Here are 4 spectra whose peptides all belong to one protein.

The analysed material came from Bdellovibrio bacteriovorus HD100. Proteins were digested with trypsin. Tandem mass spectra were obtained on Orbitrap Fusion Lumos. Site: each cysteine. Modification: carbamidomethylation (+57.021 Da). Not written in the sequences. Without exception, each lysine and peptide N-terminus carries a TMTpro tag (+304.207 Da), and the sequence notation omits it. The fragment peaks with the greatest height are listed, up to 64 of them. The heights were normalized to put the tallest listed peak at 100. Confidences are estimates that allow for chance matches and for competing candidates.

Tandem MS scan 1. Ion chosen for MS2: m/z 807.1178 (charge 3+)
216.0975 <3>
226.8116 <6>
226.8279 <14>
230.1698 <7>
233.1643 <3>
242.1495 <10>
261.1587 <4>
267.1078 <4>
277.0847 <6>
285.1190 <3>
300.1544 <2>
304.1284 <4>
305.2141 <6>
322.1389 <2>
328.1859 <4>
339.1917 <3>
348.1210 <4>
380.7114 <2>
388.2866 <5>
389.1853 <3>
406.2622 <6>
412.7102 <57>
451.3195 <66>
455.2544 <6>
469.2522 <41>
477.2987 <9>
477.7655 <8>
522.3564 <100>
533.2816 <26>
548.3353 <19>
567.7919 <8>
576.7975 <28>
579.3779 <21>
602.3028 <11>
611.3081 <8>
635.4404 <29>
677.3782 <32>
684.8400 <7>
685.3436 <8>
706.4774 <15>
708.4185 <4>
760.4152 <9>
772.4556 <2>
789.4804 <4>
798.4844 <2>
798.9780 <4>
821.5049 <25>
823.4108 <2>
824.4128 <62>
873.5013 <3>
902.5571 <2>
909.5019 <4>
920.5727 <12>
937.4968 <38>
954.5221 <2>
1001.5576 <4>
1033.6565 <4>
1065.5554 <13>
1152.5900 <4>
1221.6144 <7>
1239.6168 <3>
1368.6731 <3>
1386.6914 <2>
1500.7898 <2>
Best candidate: TAAEM(+15.99)IQSSFLVDAIAK
Probability correct: 0.99
Identified fragments:
int. QS	216.10
int. FL-CO	233.16
int. IQ	242.15
int. FL	261.16
int. EM(+15.99)	277.08
int. DAI	300.15
int. SSF-H2O	304.13
cleaved tag	305.21
int. SSF	322.14
int. LVD	328.19
int. AEM(+15.99)	348.12
int. M(+15.99)IQ	389.19
b1	406.26
y1	451.32
b2	477.30
y2	522.36
b3	548.34
y3	635.44
b4	677.38
y4	706.48
b5-CH4SO	760.42
y5	821.50
b5	824.41
b6-CH4SO	873.50
y6-H2O	902.56
a6	909.50
y6	920.57
b6	937.50
b7-CH4SO	1001.56
y7	1033.66
b7	1065.56
b8	1152.59
b9-H2O	1221.61
b9	1239.62
b10-H2O	1368.67
b10	1386.69

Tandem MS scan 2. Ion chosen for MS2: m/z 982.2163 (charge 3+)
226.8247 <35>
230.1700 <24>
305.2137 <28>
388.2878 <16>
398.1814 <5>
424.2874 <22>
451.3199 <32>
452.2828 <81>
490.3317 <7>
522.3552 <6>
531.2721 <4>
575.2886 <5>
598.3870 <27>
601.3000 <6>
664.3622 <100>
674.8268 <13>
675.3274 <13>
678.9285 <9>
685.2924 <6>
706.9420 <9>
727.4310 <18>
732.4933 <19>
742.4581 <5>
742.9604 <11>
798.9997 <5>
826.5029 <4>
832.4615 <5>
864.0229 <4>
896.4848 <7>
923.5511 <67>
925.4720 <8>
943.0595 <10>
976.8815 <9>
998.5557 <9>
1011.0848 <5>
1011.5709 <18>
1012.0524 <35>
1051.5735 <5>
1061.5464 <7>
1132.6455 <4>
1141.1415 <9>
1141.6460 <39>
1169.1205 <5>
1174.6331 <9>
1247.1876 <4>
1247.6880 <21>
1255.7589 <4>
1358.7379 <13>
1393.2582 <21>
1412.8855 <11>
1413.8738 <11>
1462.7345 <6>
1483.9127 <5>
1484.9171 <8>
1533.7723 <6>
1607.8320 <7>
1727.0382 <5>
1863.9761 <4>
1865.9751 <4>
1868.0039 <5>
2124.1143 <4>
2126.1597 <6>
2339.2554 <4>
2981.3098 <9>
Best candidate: FPDPYHSAELAGKPVEFK
Probability correct: 0.99
Identified fragments:
cleaved tag	305.21
int. PYH	398.18
a1	424.29
y1	451.32
b1	452.28
int. GK	490.33
b6^2+	531.27
y2	598.39
b8-H2O^2+	601.30
b3	664.36
b9^2+	674.83
b9^2+ 13C	675.33
int. PYHSAE	685.29
y7^2+	706.94
y3	727.43
y8^2+	742.46
y9^2+	799.00
y4	826.50
y5	923.55
y13^2+	1011.08
b14-NH3^2+	1051.57
b6	1061.55
y15-NH3^2+	1132.65
y15^2+	1141.14
y17^2+	1247.19
y7	1412.89
y8	1483.91
y8 13C	1484.92

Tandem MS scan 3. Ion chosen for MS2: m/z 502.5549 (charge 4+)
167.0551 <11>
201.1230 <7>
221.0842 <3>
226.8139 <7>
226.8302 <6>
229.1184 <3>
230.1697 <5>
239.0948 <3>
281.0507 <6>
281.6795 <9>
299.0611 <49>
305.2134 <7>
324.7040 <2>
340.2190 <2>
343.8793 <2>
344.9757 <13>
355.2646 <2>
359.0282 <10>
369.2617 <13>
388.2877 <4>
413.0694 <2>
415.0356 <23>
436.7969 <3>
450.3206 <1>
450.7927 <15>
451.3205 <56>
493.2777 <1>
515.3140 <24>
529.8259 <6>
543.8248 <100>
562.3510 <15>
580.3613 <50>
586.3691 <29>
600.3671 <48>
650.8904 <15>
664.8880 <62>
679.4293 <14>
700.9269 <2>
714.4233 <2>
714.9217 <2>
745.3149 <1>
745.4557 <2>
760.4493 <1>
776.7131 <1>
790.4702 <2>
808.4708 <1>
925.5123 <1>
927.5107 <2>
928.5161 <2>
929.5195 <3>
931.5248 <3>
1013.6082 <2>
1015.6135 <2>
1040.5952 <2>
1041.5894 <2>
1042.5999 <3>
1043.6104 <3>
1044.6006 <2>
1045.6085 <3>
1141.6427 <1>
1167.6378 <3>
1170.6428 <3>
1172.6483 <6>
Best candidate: KYEGLEVEK
Probability correct: 0.99
Identified fragments:
int. EV-CO	201.12
int. EV	229.12
y2-H2O^2+	281.68
cleaved tag	305.21
y3^2+	340.22
b1^2+	369.26
b2^2+	450.79
y1	451.32
b3^2+	515.31
b4^2+	543.82
y2-H2O	562.35
y2	580.36
b5^2+	600.37
b6^2+	664.89
y3	679.43
b7^2+	714.42
b7^2+ 13C	714.92
y4	808.47

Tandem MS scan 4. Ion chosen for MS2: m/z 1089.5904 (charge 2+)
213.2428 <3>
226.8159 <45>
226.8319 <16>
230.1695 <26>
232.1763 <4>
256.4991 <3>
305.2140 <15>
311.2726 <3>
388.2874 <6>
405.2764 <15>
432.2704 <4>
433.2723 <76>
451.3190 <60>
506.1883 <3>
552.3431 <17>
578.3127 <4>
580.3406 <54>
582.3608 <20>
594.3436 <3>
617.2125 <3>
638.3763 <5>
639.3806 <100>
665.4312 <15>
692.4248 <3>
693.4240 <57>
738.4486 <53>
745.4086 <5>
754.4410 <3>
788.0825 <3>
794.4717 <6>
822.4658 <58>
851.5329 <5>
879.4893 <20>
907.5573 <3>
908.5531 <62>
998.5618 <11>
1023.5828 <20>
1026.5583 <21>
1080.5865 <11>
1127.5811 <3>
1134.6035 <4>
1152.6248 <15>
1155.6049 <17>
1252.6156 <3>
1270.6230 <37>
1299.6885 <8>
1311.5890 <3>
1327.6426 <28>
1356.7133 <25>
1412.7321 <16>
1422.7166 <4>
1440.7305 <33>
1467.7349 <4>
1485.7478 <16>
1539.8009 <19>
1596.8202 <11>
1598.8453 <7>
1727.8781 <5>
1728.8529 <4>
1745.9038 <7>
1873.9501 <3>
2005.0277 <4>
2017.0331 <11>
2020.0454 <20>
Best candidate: QFIEGFEDGIVGMK
Probability correct: 0.99
Identified fragments:
cleaved tag	305.21
a1	405.28
b1	433.27
y1	451.32
a2	552.34
b2	580.34
y2	582.36
y3	639.38
a3	665.43
b3	693.42
y4	738.45
a4	794.47
b4	822.47
y5	851.53
b5	879.49
y6	908.55
a6	998.56
y7	1023.58
b6	1026.56
precursor-H2O^2+	1080.59
y8-H2O	1134.60
y8	1152.62
b7	1155.60
b8-H2O	1252.62
b8	1270.62
y9	1299.69
b9	1327.64
y10	1356.71
a10	1412.73
b10-H2O	1422.72
b10	1440.73
y11-H2O	1467.73
y11	1485.75
b11	1539.80
b12	1596.82
y12	1598.85
y13	1745.90

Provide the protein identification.
Trigger factor (tig, Q6MH01).

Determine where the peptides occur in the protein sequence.
KYEGLEVEK (119-127), QFIEGFEDGIVGMK (195-208), FPDPYHSAELAGKPVEFK (219-236), TAAEMIQSSFLVDAIAK (347-363).

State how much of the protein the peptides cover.
A total of 58 of 437 residues (13%).